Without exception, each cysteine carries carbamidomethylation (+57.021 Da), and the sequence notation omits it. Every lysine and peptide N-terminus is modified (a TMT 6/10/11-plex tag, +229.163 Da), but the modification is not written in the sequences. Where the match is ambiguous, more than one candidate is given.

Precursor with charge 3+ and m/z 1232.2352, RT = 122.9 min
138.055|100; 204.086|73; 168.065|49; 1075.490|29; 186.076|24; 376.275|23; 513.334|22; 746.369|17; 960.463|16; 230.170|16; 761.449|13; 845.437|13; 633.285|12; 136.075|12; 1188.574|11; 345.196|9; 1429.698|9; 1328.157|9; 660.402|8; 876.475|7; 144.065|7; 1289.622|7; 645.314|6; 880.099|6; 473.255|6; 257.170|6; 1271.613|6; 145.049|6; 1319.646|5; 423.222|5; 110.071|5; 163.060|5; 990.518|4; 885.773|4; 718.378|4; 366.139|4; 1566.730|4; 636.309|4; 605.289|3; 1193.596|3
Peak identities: 376.275 = y1 +K | 513.334 = y2 +H | 257.170 = y2²⁺ | 660.402 = y3 +F | 761.449 = y4 +T | 876.475 = y5 +D | 990.518 = y6 +N | 345.196 = b1 +D | 473.255 = b2 +Q | 633.285 = b3 +C | 746.369 = b4 +I | 845.437 = b5 +V | 960.463 = b6 +D | 1075.490 = b7 +D | 1188.574 = b8 +I | 1289.622 = b9 +T | 1566.730 = b11 +YN | 1271.613 = b9-H2O | 605.289 = a3 | 718.378 = a4 | 138.055 = HexNAc fragment | 144.065 = HexNAc fragment | 168.065 = HexNAc-2H2O | 186.076 = HexNAc-H2O | 204.086 = HexNAc | 366.139 = HexHexNAc | 885.773 = Y0³⁺ | 1328.157 = Y0²⁺ | 1429.698 = Y1²⁺ | 110.071 = immonium H | 136.075 = immonium Y | 230.170 = cleaved tag
Peptide call: DQCIVDDITYNVNDTFHK, glycosylated (about 1038 Da of glycan, composition uncertain), taking the precursor as the M+1 isotope peak - good, 90%
Precursor neutral mass: 3693.684 Da

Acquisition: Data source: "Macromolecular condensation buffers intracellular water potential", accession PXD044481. Taxonomy: Mus musculus. Conditions of this sample: material: primary lung fibroblasts; tmt channels: control, hypoosmotic, hyperosmotic, low temperature, high temperature (duplicates) mixed in one run. Proteins were digested with trypsin. Peptides were fragmented with HCD and the spectra were recorded on Q Exactive.